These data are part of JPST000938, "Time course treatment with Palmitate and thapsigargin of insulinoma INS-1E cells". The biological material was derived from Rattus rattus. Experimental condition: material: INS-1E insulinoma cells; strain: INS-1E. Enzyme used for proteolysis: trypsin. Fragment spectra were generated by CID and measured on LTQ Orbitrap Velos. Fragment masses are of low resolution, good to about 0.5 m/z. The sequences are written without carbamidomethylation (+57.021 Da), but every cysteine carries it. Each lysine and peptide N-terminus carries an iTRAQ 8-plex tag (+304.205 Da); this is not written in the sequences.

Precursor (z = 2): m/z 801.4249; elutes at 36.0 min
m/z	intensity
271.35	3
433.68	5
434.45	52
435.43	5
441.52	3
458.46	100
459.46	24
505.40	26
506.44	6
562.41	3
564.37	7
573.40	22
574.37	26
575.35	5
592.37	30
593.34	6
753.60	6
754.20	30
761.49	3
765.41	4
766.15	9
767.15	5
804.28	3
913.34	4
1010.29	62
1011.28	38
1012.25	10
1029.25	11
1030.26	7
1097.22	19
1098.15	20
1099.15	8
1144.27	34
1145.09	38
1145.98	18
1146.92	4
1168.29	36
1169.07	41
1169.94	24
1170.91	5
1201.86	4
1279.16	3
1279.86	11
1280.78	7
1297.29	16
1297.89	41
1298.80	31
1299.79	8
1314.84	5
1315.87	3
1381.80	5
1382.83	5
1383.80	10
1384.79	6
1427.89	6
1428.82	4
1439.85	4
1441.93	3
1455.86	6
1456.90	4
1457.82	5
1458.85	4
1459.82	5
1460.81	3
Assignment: EASPNPEDGIIR
Estimated confidence: 99%
Runners-up: nothing close
Theoretical neutral mass: 1600.8364 Da; Mass error: -0.7 ppm; Source protein: Plexin-B2 (Plxnb2, A6K7K6); Stretches of unproven order: P4-E7, G9-I10
Marked peaks: y4 458.46, y5 573.40, y9 1010.29, y11 1168.29, b1 434.45, b2 505.40, b3 592.37, b10 1314.84, b11 1427.89, y2-NH3 271.35, b3-H2O 574.37, a3 564.37, b1 13C 435.43, y4 13C 459.46, b2 13C 506.44, b3-H2O 13C 575.35, b3 13C 593.34, y9 13C 1011.28, b10 13C 1315.87, b11 13C 1428.82